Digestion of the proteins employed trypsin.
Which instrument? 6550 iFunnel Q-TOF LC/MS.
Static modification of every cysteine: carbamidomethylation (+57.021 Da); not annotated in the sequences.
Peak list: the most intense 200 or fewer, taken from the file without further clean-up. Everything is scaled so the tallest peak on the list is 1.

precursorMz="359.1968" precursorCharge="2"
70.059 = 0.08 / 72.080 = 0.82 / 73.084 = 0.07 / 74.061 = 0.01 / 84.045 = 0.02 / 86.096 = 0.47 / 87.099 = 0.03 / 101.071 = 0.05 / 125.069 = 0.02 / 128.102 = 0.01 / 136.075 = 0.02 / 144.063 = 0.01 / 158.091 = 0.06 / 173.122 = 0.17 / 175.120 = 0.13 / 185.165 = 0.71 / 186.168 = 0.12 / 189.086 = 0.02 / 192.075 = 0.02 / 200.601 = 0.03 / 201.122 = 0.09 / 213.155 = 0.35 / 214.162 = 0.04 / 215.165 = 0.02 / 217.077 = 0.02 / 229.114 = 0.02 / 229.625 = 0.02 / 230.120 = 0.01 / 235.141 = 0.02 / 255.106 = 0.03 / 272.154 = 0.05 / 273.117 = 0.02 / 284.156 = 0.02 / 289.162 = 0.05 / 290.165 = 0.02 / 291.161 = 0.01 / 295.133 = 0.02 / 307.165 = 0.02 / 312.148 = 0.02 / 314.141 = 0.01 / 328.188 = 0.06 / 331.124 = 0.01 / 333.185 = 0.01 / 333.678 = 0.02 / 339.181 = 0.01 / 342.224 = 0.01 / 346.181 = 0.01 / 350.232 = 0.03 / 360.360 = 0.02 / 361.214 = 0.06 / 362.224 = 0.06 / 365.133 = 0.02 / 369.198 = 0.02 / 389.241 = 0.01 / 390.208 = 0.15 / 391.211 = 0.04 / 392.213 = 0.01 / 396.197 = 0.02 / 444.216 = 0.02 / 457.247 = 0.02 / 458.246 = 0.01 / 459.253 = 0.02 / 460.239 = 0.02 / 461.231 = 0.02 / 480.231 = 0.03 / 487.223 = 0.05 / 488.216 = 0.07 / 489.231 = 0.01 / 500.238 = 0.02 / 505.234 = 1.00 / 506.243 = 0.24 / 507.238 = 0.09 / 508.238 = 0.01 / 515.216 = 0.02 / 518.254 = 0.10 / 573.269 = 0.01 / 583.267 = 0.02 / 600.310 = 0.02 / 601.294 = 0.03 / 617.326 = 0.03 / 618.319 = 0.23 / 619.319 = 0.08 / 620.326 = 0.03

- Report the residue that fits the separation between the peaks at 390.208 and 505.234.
  The gap is 115.026, which matches aspartate (D), residue mass 115.027.

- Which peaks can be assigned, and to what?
  505.234 -> y5, 72.080 -> V immonium, 185.165 -> a2, 86.096 -> L/I immonium, 506.243 -> y5 M+1, 618.319 -> y6, 390.208 -> y4, 175.120 -> y1, 186.168 -> a2 M+1, 619.319 -> y6 M+1, 73.084 -> V immonium M+1, 488.216 -> y5-NH3, 328.188 -> b3, 158.091 -> y1-NH3, 487.223 -> y5-H2O, 289.162 -> y3, 391.211 -> y4 M+1, 620.326 -> y6 M+2, 601.294 -> y6-NH3, 87.099 -> L/I immonium M+1, 290.165 -> y3 M+1, 600.310 -> y6-H2O, 331.124 -> int DTGG, 74.061 -> T immonium, 392.213 -> y4 M+2

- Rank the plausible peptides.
  1. VLDTGGR (98%)

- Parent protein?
  Sulfate ABC transporter substrate-binding protein (HU747_20315, A0ABR6VDF4), residues 189 to 195; the same sequence is also encoded elsewhere (other genes: 2).